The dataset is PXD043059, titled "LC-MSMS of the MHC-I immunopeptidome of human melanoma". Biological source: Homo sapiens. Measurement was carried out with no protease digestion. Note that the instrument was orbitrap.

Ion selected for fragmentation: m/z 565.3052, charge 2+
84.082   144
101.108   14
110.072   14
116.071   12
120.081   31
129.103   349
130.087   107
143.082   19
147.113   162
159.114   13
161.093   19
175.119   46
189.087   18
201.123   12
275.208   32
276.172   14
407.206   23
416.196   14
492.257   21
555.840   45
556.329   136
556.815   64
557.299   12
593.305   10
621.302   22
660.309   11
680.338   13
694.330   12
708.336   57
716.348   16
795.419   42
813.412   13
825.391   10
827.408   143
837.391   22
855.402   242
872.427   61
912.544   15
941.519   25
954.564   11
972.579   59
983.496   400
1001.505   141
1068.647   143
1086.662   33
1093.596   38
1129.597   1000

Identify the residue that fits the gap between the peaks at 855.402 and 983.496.
The spacing comes out at 128.094. That corresponds to lysine (K), residue mass 128.095.

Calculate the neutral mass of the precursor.
It comes to 1128.596 Da, via (m/z − 1.00728) × 2.

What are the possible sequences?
{"STFRESFKK": 0.99}

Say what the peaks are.
* 1129.597 = prec+
* 983.496 = b8+
* 129.103 = y1-H2O+
* 855.402 = b7+
* 147.113 = y1+
* 84.082 = immonium K-NH3
* 827.408 = a7+
* 130.087 = y1-NH3+
* 708.336 = b6+
* 275.208 = y2+
* 120.081 = immonium F
* 941.519 = y7+
* 837.391 = b7-H2O+
* 621.302 = b5+
* 492.257 = b4+
* 161.093 = a2+
* 189.087 = b2+
* 101.108 = immonium K
* 680.338 = a6+
* 593.305 = a5+

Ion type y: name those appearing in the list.
y1, y2 and y7.

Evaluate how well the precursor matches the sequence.
The error is +2.7 ppm, given a calculated m/z of 565.3037.

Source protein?
Nuclear autoantigen Sp-100 (SP100, P23497), residues 389 to 397.